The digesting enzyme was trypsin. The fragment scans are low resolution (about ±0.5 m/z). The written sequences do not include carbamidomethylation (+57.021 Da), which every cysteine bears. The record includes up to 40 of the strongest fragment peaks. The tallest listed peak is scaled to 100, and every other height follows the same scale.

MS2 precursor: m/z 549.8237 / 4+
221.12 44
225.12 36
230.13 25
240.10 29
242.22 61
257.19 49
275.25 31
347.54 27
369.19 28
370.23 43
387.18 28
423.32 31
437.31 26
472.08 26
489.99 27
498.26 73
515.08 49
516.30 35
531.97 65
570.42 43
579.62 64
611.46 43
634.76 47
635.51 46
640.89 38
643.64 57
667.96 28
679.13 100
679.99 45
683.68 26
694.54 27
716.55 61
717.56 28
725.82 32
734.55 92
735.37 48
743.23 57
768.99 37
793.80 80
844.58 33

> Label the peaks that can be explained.
275.25 → y2
230.13 → y4^2
716.55 → y7
844.58 → y8
515.08 → y10^2
579.62 → y11^2
643.64 → y12^2
679.13 → y13^2
743.23 → y14^2
793.80 → y15^2
242.22 → b2
370.23 → b3
498.26 → b4
257.19 → y2-H2O
667.96 → b12-H2O^2
489.99 → y14-H2O^3 or y14-NH3^3
717.56 → y7 M+1

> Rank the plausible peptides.
LQQQLTQAQEALKSLGALKK, 0.99

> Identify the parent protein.
Transducin beta-like protein 2 (Tbl2, Q9R099), residues 423 to 442.

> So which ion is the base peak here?
m/z 679.13 represents y13^2, namely the last 13 residues (AQEALKSLGALKK), charge 2+.